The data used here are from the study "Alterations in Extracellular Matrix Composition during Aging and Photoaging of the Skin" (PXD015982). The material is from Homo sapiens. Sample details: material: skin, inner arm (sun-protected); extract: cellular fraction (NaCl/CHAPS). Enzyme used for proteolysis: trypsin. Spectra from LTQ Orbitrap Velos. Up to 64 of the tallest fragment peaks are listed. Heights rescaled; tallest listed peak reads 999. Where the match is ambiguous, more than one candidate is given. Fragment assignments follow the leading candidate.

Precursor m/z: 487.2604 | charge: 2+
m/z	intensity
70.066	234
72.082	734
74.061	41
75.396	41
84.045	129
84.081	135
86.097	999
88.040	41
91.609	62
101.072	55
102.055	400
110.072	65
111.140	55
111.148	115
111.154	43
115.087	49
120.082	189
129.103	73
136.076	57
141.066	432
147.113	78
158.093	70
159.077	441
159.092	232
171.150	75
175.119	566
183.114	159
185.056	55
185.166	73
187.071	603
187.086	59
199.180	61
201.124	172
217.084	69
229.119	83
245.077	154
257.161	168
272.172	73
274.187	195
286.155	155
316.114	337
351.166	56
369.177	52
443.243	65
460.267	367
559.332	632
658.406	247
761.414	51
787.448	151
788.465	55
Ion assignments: {"72.082": "Imm-V", "559.332": "y4+", "187.071": "b2+", "175.119": "y1+", "159.077": "a2+", "102.055": "Imm-E", "460.267": "y3+", "316.114": "b3+", "658.406": "y5+", "159.092": "Imm-W", "274.187": "y2+", "201.124": "internal EV-CO", "257.161": "y2-NH3+", "286.155": "internal VW", "245.077": "internal DE", "787.448": "y6+", "84.045": "Imm-E-H2O", "229.119": "internal EV", "158.093": "y1-NH3+", "217.084": "internal DE-CO", "443.243": "y3-NH3+", "88.040": "Imm-D"}
Proposed peptide: ADEVVWVR
Match confidence: very high
Not ruled out: -
Modifications: none; Molecular formula: C44H68N12O13; Error: +3.5 ppm; Share of listed intensity explained: 63%; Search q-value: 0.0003; Protein: Aspartate--tRNA ligase, cytoplasmic (DARS1, P14868); Neutral mass: 972.506 Da; Order not fixed by the main ion series: A1-D2